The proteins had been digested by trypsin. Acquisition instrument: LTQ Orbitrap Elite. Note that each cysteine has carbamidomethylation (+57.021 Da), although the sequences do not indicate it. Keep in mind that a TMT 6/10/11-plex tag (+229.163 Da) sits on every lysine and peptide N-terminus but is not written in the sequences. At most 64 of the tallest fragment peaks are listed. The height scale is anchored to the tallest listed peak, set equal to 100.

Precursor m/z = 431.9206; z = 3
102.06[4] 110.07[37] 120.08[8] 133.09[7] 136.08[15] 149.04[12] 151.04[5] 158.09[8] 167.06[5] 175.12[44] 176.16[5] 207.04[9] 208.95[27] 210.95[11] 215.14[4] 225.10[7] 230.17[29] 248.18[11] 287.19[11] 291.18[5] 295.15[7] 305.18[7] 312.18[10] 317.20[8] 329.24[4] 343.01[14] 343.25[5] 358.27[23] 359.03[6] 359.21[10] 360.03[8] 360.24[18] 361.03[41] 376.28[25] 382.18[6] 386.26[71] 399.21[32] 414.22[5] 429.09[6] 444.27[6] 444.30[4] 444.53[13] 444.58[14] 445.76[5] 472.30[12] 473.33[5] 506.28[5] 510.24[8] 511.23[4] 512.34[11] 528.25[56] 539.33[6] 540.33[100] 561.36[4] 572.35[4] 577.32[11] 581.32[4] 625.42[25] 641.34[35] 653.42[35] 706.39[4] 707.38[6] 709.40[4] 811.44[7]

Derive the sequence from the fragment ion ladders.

For precursor m/z 431.9206 and charge 3+: neutral mass 1292.740 Da.

y ladder as read from the C-terminus, with water plus a proton (19.018) as the base:
y1 175.12: +156.10 = R
y2 312.18: +137.06 = H
y3 399.21: +87.03 = S
y4 528.25: +129.04 = E
y5 641.34: +113.09 = L/I
y7 811.44: +170.10 = a gap, perhaps A + V, or G + L/I
Between the last y ion and the whole peptide (MH+): 482.31 = a gap, perhaps P + R, after taking off the terminal +229.16

b series from the N-terminal end, starting value H+ (1.007):
b1 287.19: +286.18 = G with the terminal +229.16
b2 386.26: +99.07 = V
b4 540.33: +154.07 = a gap, perhaps G + P
b5 653.42: +113.09 = L/I

b 386.26 plus y 811.44 differs from the neutral mass plus two protons by 97.05 = P
b 540.33 plus y 811.44 differs from the neutral mass plus two protons by 57.02 = G

The matching peptide is GVPGLLESHR; 1292.740 Da is its calculated mass. Telling L from I takes more than these masses.

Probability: 99%
Annotation:
imm E 102.06
imm H 110.07
y1-NH3 158.09
y1 175.12
internal-SH 225.10
tag ion 230.17
b1 287.19
y2-NH3 295.15
y2 312.18
a2 358.27
y3-NH3 382.18
b2 386.26
y3 399.21
y4-H2O 510.24
y4-NH3 511.23
a4 512.34
y4 528.25
b4 540.33
a5 625.42
y5 641.34
b5 653.42
y7 811.44